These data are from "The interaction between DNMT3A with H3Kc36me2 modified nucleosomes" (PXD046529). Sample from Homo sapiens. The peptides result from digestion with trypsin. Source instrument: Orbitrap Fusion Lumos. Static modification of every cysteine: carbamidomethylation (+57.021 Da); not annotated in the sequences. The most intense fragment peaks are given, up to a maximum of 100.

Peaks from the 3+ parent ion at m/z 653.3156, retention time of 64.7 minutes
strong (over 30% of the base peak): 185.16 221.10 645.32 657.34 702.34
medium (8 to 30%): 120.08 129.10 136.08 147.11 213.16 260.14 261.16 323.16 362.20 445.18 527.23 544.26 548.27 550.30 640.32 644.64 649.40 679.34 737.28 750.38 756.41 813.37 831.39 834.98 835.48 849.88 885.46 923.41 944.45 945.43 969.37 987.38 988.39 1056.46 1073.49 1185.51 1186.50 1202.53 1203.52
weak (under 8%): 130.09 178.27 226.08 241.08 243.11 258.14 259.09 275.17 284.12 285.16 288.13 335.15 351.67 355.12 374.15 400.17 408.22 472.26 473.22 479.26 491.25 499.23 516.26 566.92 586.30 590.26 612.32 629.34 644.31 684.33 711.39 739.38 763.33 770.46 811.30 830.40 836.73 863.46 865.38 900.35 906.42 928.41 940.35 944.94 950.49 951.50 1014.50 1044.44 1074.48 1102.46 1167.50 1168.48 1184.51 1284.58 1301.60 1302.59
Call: VIAGMNAVEENQGPGESQK (99%)
PTMs: none; Calculated monoisotopic mass: 1956.9211 Da; Precursor error: +2.0 ppm; Bond coverage: 15 of 18; From protein: DNA (cytosine-5)-methyltransferase 3A (DNMT3A, Q9Y6K1); Taxon: Homo sapiens; Residues whose order the peaks leave open: V1-I2, A3-M5
Peak identities: 702.34 -> y7, 645.32 -> y6, 185.16 -> a2, 657.34 -> b7, 213.16 -> b2, 362.20 -> y3, 1202.53 -> y11, 813.37 -> y8-NH3, 1185.51 -> y11-NH3, 944.45 -> y9, 323.16 -> y6++, 1056.46 -> y10-NH3, 1073.49 -> y10, 548.27 -> y5, 147.11 -> y1, 756.41 -> b8, 129.10 -> y1-H2O, 885.46 -> b9, 640.32 -> b7-NH3, 374.15 -> int. AGMN, 586.30 -> b6, 684.33 -> y7-H2O, 241.08 -> int. EE-H2O, 830.40 -> y8, 285.16 -> int. NAV, 1284.58 -> y12-NH3, 739.38 -> b8-NH3, 1014.50 -> b10, 259.09 -> int. EE, 130.09 -> y1-NH3, 491.25 -> y4, 351.67 -> y7++, 1301.60 -> y12, 1184.51 -> y11-H2O, 284.12 -> int. PGE, 243.11 -> int. NQ, 275.17 -> y2, 629.34 -> a7, 472.26 -> b5, 258.14 -> y2-NH3